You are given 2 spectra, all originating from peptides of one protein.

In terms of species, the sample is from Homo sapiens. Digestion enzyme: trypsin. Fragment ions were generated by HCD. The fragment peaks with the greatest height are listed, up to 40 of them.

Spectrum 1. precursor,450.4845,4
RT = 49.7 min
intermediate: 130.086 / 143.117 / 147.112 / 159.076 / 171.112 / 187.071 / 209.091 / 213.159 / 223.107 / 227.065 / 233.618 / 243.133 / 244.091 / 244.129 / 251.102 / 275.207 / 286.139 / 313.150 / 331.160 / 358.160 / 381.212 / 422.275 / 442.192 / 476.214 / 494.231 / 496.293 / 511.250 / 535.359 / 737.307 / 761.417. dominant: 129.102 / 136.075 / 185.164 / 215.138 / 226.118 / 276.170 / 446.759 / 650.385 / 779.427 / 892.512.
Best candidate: DKSYQDAVLEDIFKK
How sure: firm
Annotated peaks:
779.43  y6
129.10  y1-H2O
650.39  y5
446.76  y7(2+)
185.16  int(VL-CO)
892.51  y7
136.08  imm(Y)
226.12  b2-H2O
276.17  int(FK)
215.14  int(LE-CO)
358.16  int(LED)
422.28  y3
223.11  int(SY-CO)
187.07  int(DA)
535.36  y4
737.31  b6
243.13  int(LE)
143.12  int(AV-CO)
275.21  y2
244.13  b2
381.21  y6-H2O(2+)
159.08  int(DA-CO)
496.29  y8(2+)
331.16  b3
286.14  int(DAV)
147.11  y1
213.16  int(VL)
761.42  y6-H2O
313.15  b3-H2O
130.09  y1-NH3
251.10  int(SY)
476.21  b4-H2O
244.09  int(QD)
171.11  int(AV)

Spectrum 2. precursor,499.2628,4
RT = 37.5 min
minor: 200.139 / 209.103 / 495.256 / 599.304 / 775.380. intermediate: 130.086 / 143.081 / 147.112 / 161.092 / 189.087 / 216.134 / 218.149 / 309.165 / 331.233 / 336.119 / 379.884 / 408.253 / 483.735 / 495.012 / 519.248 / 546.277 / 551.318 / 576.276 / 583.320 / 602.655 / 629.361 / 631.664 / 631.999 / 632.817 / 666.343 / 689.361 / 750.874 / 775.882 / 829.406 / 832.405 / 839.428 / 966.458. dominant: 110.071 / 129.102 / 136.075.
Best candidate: TSKKGDLLNAHYDGYLAK
How sure: firm
Annotated peaks:
129.10  y1-H2O
136.08  imm(Y)
110.07  imm(H)
130.09  y1-NH3
147.11  y1
829.41  y7
666.34  y6
218.15  y2
551.32  y5
483.74  y8(2+)
632.82  y11(2+)
161.09  a2
576.28  y10(2+)
832.41  b15(2+)
632.00  y17(3+) 13C
750.87  b14(2+)
331.23  y3
336.12  int(YDG)
631.66  y17(3+)
189.09  b2
689.36  y12(2+)
602.66  y16(3+)
583.32  b11(2+)
966.46  y8
309.17  b6(2+)
775.88  y14(2+) 13C
216.13  int(SK)
839.43  y15(2+)
200.14  y2-H2O
209.10  int(AH)
775.38  y14(2+)

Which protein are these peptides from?
Peptidyl-prolyl cis-trans isomerase FKBP7 (FKBP7, Q9Y680).

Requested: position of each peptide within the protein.
TSKKGDLLNAHYDGYLAK (49-66), DKSYQDAVLEDIFKK (186-200).

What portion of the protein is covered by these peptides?
33 of 222 residues covered (15%).